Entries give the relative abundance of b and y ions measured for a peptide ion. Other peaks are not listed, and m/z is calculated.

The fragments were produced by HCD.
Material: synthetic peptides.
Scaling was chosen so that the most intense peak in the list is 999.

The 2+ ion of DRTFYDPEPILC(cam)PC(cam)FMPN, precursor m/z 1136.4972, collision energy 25
133.0608 Th / 30 = y1
230.1135 Th / 999 = y2
361.1540 Th / 170 = y3
683.3148 Th / 70 = b5
754.3480 Th / 60 = b12(2+)
765.3058 Th / 250 = y6
798.3417 Th / 300 = b6
882.8896 Th / 30 = b14(2+)
925.3365 Th / 150 = y7
956.4238 Th / 210 = b15(2+)
1021.9441 Th / 240 = b16(2+)
1024.4370 Th / 170 = b8
1038.4205 Th / 40 = y8
1070.4705 Th / 30 = b17(2+)
1234.5739 Th / 80 = b10
1248.5574 Th / 70 = y10
1347.6580 Th / 150 = b11
1507.6886 Th / 110 = b12

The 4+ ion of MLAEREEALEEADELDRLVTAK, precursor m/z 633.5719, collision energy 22
245.1318 Th / 163 = b2
316.1689 Th / 12 = b3
430.2025 Th / 23 = b7(2+)
465.7211 Th / 35 = b8(2+)
522.2631 Th / 35 = b9(2+)
534.6176 Th / 46 = y14(3+)
580.3195 Th / 23 = y10(2+)
586.7844 Th / 35 = b10(2+)
615.8381 Th / 81 = y11(2+)
651.3057 Th / 23 = b11(2+)
680.3594 Th / 116 = y12(2+)
696.3587 Th / 12 = y18(3+)
739.3729 Th / 70 = y19(3+)
744.8807 Th / 186 = y13(2+)
763.0519 Th / 999 = y20(3+)
800.7466 Th / 349 = y21(3+)
801.4227 Th / 337 = y14(2+)
836.9412 Th / 35 = y15(2+)
930.4349 Th / 58 = b8
1043.5190 Th / 12 = b9

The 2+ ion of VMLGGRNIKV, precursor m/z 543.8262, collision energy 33
118.0863 Th / 20 = y1
231.1162 Th / 420 = b2
246.1812 Th / 150 = y2
344.2002 Th / 20 = b3
359.2653 Th / 20 = y3
372.2298 Th / 20 = y7(2+)
428.7718 Th / 160 = y8(2+)
485.2867 Th / 20 = b9(2+)
494.2920 Th / 290 = y9(2+)
686.4308 Th / 50 = y6
728.3872 Th / 80 = b7
743.4523 Th / 599 = y7
841.4713 Th / 140 = b8
856.5363 Th / 999 = y8
969.5662 Th / 30 = b9
987.5768 Th / 190 = y9

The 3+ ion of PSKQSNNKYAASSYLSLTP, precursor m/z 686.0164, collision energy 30
116.0706 Th / 999 = y1
157.0972 Th / 20 = b3(2+)
185.0921 Th / 20 = b2
217.1183 Th / 380 = y2
313.1870 Th / 50 = b3
441.2456 Th / 40 = b4
442.7329 Th / 40 = b8(2+)
524.2645 Th / 50 = b9(2+)
528.2776 Th / 10 = b5
559.7831 Th / 50 = b10(2+)
595.3016 Th / 60 = b11(2+)
638.8177 Th / 40 = b12(2+)
642.3206 Th / 40 = b6
682.3337 Th / 100 = b13(2+)
707.8643 Th / 10 = y13(2+)
756.3635 Th / 50 = b7
763.8654 Th / 250 = b14(2+)
820.4073 Th / 170 = b15(2+)
863.9234 Th / 320 = b16(2+)
884.4584 Th / 40 = b8
920.4654 Th / 150 = b17(2+)
970.9893 Th / 130 = b18(2+)
1047.5217 Th / 20 = b9
1118.5588 Th / 20 = b10
1189.5961 Th / 20 = b11

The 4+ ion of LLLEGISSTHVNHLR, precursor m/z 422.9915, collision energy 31
175.1190 Th / 360 = y1
227.1754 Th / 500 = b2
288.2030 Th / 140 = y2
388.2197 Th / 410 = y6(2+)
425.2619 Th / 140 = y3
438.7436 Th / 170 = y7(2+)
482.2596 Th / 370 = y8(2+)
525.7756 Th / 999 = y9(2+)
539.3049 Th / 509 = y4
610.8284 Th / 420 = y11(2+)
638.3733 Th / 509 = y5
675.3497 Th / 200 = y12(2+)
775.4322 Th / 360 = y6
876.4799 Th / 140 = y7
963.5119 Th / 110 = y8
1050.5439 Th / 280 = y9

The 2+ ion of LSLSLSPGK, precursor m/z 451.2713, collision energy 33
147.1128 Th / 160 = y1
201.1234 Th / 300 = b2
204.1343 Th / 100 = y2
301.1870 Th / 999 = y3
351.2133 Th / 10 = y7(2+)
388.2191 Th / 320 = y4
401.2395 Th / 30 = b4
501.3031 Th / 120 = y5
588.3351 Th / 480 = y6
701.4192 Th / 350 = y7
788.4512 Th / 420 = y8

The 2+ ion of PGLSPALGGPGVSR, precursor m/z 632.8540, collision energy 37
155.0815 Th / 410 = b2
175.1190 Th / 40 = y1
262.1510 Th / 30 = y2
268.1656 Th / 190 = b3
355.1976 Th / 160 = b4
452.2504 Th / 20 = b5
455.7589 Th / 60 = y10(2+)
499.2749 Th / 10 = y11(2+)
515.2936 Th / 50 = y5
523.2875 Th / 20 = b6
572.3151 Th / 80 = y6
629.3365 Th / 360 = y7
742.4206 Th / 200 = y8
813.4577 Th / 160 = y9
910.5105 Th / 999 = y10
997.5425 Th / 310 = y11
1110.6266 Th / 60 = y12
1167.6481 Th / 120 = y13

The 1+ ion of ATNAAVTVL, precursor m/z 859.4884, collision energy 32
173.0921 Th / 50 = b2
231.1703 Th / 80 = y2
287.1350 Th / 490 = b3
332.2180 Th / 20 = y3
358.1721 Th / 989 = b4
429.2092 Th / 999 = b5
431.2864 Th / 20 = y4
528.2776 Th / 380 = b6
629.3253 Th / 190 = b7
728.3937 Th / 60 = b8

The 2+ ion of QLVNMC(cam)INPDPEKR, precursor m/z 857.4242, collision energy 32
175.1190 Th / 140 = y1
242.1499 Th / 220 = b2
303.2139 Th / 150 = y2
341.2183 Th / 130 = b3
455.2613 Th / 50 = b4
529.3093 Th / 999 = y4
564.7770 Th / 20 = y9(2+)
586.3018 Th / 50 = b5
630.2972 Th / 20 = y10(2+)
644.3362 Th / 30 = y5
687.3187 Th / 100 = y11(2+)
736.8528 Th / 130 = y12(2+)
741.3890 Th / 340 = y6
793.3949 Th / 50 = y13(2+)
855.4319 Th / 350 = y7
968.5160 Th / 160 = y8
1128.5466 Th / 280 = y9
1259.5872 Th / 120 = y10
1373.6300 Th / 230 = y11
1472.6985 Th / 100 = y12